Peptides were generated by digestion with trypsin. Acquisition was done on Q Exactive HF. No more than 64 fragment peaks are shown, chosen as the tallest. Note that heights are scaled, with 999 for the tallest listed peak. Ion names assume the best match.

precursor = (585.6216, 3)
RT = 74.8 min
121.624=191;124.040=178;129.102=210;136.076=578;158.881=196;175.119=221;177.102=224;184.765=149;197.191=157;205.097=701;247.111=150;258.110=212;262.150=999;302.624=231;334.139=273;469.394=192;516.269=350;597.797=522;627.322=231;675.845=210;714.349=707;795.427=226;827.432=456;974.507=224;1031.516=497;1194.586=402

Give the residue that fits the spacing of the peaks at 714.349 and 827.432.
Gap 113.083: leucine or isoleucine (L/I), residue mass 113.084.

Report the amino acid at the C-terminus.
That is arginine (R).

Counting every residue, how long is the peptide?
It contains 16 residues.

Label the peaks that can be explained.
ion	m/z
immonium Y	136.076
y1	175.119
a2	177.102
b2	205.097
internal GEA	258.110
y2	262.150
b3	334.139
y9²⁺	516.269
y10²⁺	597.797
y5	627.322
y12²⁺	675.845
y6	714.349
y7	827.432
y8	974.507
y9	1031.516
y10	1194.586

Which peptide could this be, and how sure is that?
FGEAGVYGFLSHLDSR [0.99]

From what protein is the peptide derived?
Stress response protein Rds1 (ASPBRDRAFT_237071, A0A1L9V084), residues 246 to 261.

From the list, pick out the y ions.
y1, y2, y5, y6, y7, y8, y9, y10 and y12.